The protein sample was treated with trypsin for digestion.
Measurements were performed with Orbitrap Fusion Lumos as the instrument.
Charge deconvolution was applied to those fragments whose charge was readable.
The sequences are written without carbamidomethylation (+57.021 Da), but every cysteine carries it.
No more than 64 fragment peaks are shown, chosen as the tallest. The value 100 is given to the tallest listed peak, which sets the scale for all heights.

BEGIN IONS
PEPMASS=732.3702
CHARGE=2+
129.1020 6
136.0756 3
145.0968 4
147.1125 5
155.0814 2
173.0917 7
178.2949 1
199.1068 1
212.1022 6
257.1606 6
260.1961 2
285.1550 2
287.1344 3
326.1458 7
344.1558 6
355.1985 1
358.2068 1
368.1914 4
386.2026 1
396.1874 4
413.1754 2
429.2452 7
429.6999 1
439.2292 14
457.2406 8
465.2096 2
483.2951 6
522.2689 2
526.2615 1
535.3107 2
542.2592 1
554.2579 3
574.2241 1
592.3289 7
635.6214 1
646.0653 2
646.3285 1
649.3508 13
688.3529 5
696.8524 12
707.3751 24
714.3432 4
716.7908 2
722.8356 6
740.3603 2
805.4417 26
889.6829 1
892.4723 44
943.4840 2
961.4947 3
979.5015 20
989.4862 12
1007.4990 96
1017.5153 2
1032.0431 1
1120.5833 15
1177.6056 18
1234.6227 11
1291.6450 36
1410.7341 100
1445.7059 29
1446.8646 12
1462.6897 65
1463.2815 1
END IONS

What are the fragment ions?
y11 1007.4990
y10 892.4723
y15 1291.6450
y9 805.4417
y13 1177.6056
y12 1120.5833
b6-H2O 439.2292
y7 649.3508
y16²⁺ 696.8524
y11-H2O 989.4862
y14 1234.6227
b6 457.2406
a6 429.2452
b2 173.0917
b5-H2O 326.1458
y6 592.3289
b3-H2O 212.1022
b5 344.1558
y1-H2O 129.1020
y1 147.1125
a2 145.0968
b4 287.1344
b7-H2O 554.2579
b9-H2O 740.3603
GGGL internal 285.1550
b2-H2O 155.0814
y2 260.1961
y5 535.3107
y15²⁺ 646.3285

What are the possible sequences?
ATGGGLS(+27.99)SVGGGSSTIK (very likely, 90%)

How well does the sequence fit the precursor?
The expected m/z is 732.3705, making the error -0.3 ppm.

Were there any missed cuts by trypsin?
No, none.

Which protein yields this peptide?
Keratin, type II cytoskeletal 6B (KRT6B, P04259, Homo sapiens), residues 534 to 550.

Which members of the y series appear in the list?
y1, y2, y5, y6, y7, y9, y10, y11, y12, y13, y14, y15 and y16.